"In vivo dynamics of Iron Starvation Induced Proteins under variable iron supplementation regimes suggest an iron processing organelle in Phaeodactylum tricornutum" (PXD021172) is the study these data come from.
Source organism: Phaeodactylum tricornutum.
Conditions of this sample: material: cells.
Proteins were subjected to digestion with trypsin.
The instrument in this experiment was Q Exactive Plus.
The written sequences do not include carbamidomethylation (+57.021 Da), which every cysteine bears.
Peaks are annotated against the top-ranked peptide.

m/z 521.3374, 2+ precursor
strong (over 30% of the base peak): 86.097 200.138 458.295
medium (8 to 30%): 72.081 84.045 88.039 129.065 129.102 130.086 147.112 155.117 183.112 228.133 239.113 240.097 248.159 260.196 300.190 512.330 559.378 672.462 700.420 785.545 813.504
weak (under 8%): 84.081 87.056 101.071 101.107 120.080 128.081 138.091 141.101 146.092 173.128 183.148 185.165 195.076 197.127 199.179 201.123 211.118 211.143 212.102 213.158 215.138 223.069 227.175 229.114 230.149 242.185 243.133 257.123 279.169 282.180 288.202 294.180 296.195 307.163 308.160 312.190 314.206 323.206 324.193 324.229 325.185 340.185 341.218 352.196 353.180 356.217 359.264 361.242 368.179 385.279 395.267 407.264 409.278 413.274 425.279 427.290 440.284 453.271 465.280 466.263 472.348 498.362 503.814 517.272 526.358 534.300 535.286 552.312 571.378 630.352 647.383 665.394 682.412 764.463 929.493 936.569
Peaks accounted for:
- 147.112: y1 +K
- 260.196: y2 +L
- 359.264: y3 +V
- 472.348: y4 +L
- 559.378: y5 +S
- 672.462: y6 +I
- 785.545: y7 +I
- 257.123: b2 +QQ
- 129.102: y1-H2O
- 130.086: y1-NH3
- 242.185: y2-H2O
- 239.113: b2-H2O
- 240.097: b2-NH3
- 352.196: b3-H2O
- 353.180: b3-NH3
- 465.280: b4-H2O
- 466.263: b4-NH3
- 552.312: b5-H2O
- 665.394: b6-H2O
- 764.463: b7-H2O
- 101.071: a1
- 512.330: precursor-H2O²⁺
- 173.128: IS-CO internal
- 183.112: IS-H2O internal
- 185.165: LV-CO internal
- 199.179: II-CO internal
- 201.123: IS internal
- 213.158: LV internal
- 227.175: II internal
- 282.180: SLV-H2O internal
- 296.195: IIS-H2O internal
- 300.190: SLV internal
- 314.206: IIS internal
- 413.274: ISLV internal
- 427.290: IISL internal
- 72.081: immonium V
- 84.045: immonium Q-NH3
- 84.081: immonium K-NH3
- 86.097: immonium L/I
- 101.107: immonium K
Hits:
- QQIISLVLK	0.99
Theoretical neutral mass: 1040.6594 Da
Matched intensity: 54%
Bonds covered: 7 of 8
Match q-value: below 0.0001
Stretches of unproven order: none